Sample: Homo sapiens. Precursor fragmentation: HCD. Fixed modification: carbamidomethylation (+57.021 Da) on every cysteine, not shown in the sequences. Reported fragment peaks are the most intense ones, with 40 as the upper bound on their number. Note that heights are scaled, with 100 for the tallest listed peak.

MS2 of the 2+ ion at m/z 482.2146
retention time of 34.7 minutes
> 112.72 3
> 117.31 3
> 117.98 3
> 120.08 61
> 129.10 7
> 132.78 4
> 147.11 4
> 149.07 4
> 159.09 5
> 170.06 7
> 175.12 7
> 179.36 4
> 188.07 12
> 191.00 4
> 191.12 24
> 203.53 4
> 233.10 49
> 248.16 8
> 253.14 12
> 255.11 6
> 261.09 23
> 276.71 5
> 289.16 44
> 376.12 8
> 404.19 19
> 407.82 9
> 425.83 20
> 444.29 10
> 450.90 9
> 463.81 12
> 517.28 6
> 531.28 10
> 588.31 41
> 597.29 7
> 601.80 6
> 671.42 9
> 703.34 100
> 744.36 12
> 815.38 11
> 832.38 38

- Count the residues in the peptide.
  A total of 8 residues.

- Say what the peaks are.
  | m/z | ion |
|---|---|
| 175.12 | y1 +R |
| 289.16 | y2 +N |
| 404.19 | y3 +D |
| 517.28 | y4 +I |
| 588.31 | y5 +A |
| 703.34 | y6 +D |
| 832.38 | y7 +E |
| 261.09 | b2 +ME |
| 376.12 | b3 +D |
| 233.10 | a2 |

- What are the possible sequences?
  MEDAIDNR (99%)

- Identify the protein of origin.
  Syntaxin-binding protein 3 (STXBP3, O00186), residues 482 to 489.

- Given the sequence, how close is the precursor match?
  Using the theoretical m/z of 482.2136, one obtains an error of +2.0 ppm.